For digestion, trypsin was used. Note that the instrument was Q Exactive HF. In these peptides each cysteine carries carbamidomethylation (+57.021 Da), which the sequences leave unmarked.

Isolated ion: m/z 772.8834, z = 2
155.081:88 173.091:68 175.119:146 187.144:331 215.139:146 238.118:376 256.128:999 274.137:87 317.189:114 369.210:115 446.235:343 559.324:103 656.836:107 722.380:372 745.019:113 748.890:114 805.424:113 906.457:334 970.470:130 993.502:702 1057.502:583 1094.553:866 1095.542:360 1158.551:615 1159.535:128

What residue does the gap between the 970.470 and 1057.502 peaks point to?
For a gap of 87.032, the match is serine (S), with residue mass 87.032.

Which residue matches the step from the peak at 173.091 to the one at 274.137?
For a gap of 101.046, the match is threonine (T), with residue mass 101.048.

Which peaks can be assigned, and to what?
175.119 y(1) +R | 317.189 y(3) +AA | 446.235 y(4) +E | 559.324 y(5) +L | 722.380 y(6) +Y | 970.470 y(8) +TM(ox) | 1057.502 y(9) +S | 1158.551 y(10) +T | 173.091 b(2) +AT | 274.137 b(3) +T | 805.424 y(7)-CH4SO | 993.502 y(9)-CH4SO | 1094.553 y(10)-CH4SO | 155.081 b(2)-H2O | 256.128 b(3)-H2O | 369.210 b(4)-H2O | 187.144 int. TL-CO | 215.139 int. TL

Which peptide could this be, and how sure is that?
{"ATTLTSTM(ox)YLEAAR": 0.99}

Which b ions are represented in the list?
b2 and b3.